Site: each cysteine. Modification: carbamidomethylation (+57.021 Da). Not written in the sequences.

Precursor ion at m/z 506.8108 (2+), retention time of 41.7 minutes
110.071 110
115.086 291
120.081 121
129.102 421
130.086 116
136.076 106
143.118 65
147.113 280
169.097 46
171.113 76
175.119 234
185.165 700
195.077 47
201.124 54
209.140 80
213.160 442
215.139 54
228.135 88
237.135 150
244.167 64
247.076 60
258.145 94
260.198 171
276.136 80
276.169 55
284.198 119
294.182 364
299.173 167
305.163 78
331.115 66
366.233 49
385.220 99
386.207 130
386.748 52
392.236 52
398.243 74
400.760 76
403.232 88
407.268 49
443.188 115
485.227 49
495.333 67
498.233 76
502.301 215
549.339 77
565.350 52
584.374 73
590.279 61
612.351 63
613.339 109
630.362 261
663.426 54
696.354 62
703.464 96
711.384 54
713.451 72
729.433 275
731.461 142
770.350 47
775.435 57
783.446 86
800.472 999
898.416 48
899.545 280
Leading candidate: IVAVQVQQK 99%
Modifications: none | Elemental formula: C45H81N13O13 | Monoisotopic mass: 1011.6077 Da | Mass error: -0.6 ppm | Explained intensity: 58% | Cleavages seen: 7 of 8 | Protein match: Uncharacterized protein (g.22623, A0A1B6GYU6) | Precursor neutral mass: 1011.607 Da | Residues the ladder does not order: none
Interpreted peaks:
110.071 110 n/a
115.086 291 n/a
120.081 121 n/a
129.102 421 y1-H2O
130.086 116 y1-NH3
136.076 106 n/a
143.118 65 VA-CO internal
147.113 280 y1
169.097 46 n/a
171.113 76 VA internal
175.119 234 n/a
185.165 700 a2
195.077 47 n/a
201.124 54 n/a
209.140 80 n/a
213.160 442 b2
215.139 54 n/a
228.135 88 VQ internal
237.135 150 n/a
244.167 64 n/a
247.076 60 n/a
258.145 94 y2-NH3
260.198 171 n/a
276.136 80 n/a
276.169 55 n/a
284.198 119 b3
294.182 364 n/a
299.173 167 AVQ internal
305.163 78 n/a
331.115 66 n/a
366.233 49 n/a
385.220 99 y3-H2O
386.207 130 y3-NH3
386.748 52 n/a
392.236 52 n/a
398.243 74 VAVQ internal
400.760 76 n/a
403.232 88 y3
407.268 49 n/a
443.188 115 n/a
485.227 49 n/a
495.333 67 n/a
498.233 76 n/a
502.301 215 y4
549.339 77 n/a
565.350 52 n/a
584.374 73 n/a
590.279 61 n/a
612.351 63 n/a
613.339 109 y5-NH3
630.362 261 y5
663.426 54 n/a
696.354 62 n/a
703.464 96 n/a
711.384 54 n/a
713.451 72 n/a
729.433 275 y6
731.461 142 n/a
770.350 47 n/a
775.435 57 n/a
783.446 86 y7-NH3
800.472 999 y7
898.416 48 n/a
899.545 280 y8

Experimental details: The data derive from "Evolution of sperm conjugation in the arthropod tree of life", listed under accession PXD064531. Sample details: organism: Cuerna striata; material: spermatostyles (pooled from several males); extract: SDS-PAGE gel slice, in-gel tryptic digest; fraction: gel slice 4. Digest: trypsin. Instrument of acquisition: Orbitrap Fusion Lumos.